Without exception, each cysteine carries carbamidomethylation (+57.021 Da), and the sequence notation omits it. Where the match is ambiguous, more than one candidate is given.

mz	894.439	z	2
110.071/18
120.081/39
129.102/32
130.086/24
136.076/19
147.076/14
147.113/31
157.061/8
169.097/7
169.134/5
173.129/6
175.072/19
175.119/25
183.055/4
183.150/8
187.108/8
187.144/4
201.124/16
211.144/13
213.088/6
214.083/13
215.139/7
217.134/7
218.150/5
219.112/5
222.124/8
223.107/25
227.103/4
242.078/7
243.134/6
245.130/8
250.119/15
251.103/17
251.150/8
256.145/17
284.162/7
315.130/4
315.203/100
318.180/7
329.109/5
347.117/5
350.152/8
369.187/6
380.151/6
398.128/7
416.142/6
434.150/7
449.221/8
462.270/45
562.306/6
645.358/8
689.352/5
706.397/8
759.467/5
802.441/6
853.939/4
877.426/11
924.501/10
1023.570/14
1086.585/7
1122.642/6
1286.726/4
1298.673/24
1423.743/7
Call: SSGSDMTVVAFMIFPAK
Estimated confidence: almost certain, 98%
Other contenders: -
PTMs: none
Monoisotopic mass: 1786.8634 Da
Backbone bonds with an ion: 10 of 16
Assigned peaks:
315.203 → y3+
462.270 → y4+
120.081 → imm. F
129.102 → y1-H2O+
147.113 → y1+
130.086 → y1-NH3+
175.072 → b2+
201.124 → y2-NH3+
147.076 → a2+
1023.570 → y9+
214.083 → b3-H2O+
924.501 → y8+
245.130 → int. MI
157.061 → b2-H2O+
449.221 → int. VAFM
350.152 → int. AFM
706.397 → y6+
434.150 → b5+
318.180 → int. VAF
169.097 → int. PA
1122.642 → y10+
416.142 → b5-H2O+
218.150 → y2+
347.117 → int. SGSD
219.112 → int. AF

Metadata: Species listed for the study: Spodoptera frugiperda and Trichoplusia ni. Recorded for this sample: strain: Sf21; material: cells; extract: tryptic peptides, high pH reversed-phase prefractionated; method: MaxQuant Andromeda peak list, HCD FTMS. The peptides result from digestion with trypsin. Charge deconvolution was applied to those fragments whose charge was readable.